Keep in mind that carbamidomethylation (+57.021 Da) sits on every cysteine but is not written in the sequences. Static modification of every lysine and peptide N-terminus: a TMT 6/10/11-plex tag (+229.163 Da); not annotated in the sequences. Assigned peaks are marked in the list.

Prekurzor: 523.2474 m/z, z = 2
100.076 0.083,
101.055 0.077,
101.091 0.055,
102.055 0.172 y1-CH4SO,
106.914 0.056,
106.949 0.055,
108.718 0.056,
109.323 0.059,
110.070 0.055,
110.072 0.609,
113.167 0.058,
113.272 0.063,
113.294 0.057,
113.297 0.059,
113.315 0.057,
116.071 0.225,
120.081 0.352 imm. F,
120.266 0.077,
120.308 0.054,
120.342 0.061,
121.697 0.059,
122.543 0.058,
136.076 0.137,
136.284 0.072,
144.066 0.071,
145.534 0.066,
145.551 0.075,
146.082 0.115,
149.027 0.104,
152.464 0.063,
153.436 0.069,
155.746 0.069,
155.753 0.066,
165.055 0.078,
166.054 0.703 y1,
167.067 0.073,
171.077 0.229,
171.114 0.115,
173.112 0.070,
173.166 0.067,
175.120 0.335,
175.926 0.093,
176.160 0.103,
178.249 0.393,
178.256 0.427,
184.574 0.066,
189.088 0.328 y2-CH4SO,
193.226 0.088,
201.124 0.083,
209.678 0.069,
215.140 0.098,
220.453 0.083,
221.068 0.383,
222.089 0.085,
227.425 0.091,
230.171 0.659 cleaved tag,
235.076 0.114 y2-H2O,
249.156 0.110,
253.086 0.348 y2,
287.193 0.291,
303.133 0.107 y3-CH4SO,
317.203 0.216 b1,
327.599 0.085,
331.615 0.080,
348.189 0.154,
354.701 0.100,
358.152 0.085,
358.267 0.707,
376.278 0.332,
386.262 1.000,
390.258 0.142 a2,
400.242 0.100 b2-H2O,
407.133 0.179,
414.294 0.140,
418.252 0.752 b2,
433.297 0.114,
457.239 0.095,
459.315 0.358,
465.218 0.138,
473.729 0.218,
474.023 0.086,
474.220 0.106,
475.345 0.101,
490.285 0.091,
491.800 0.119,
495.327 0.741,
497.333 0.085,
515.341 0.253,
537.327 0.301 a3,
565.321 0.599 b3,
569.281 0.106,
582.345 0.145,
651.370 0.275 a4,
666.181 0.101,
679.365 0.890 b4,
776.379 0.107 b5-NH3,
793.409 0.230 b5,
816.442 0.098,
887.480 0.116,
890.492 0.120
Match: STFNNSM[Oxidation] [firm, 99%]
PTMs: oxidation on M7
Formula: C40[13C]4H69N10[15N]O16S
Monoisotopic mass: 1044.4749 Da
Precursor mass error: +5.1 ppm
Organism: Desulfitobacterium hafniense
Precursor neutral mass: 1044.480 Da
Termini: one end was not made by the enzyme
Residues the ladder does not order: none

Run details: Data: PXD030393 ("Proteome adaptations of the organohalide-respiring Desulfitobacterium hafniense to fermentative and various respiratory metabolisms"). The sample was sourced from Desulfitobacterium hafniense DCB-2. Desulfitobacterium hafniense strain DCB-2 was grown in six conditions (pyruvate fermentation and five respiratory combinations of electron donors: pyruvate, lactate, H2; and acceptors: fumarate, the organohalide 3-chloro-4-hydroxyphenylacetate) to identify proteins linked to each energy metabolism. Triplicate cultures (18 samples) were split over two TMT10plex sets with a pooled bridge channel, each set fractionated into 12 OFF-Gel fractions. The sample: strain: DCB-2; material: cells; extract: OFF-Gel peptide fraction; fraction: 04. Proteins were proteolysed with trypsin. The fragmentation method was HCD, and the measurements were made on Orbitrap Fusion Lumos.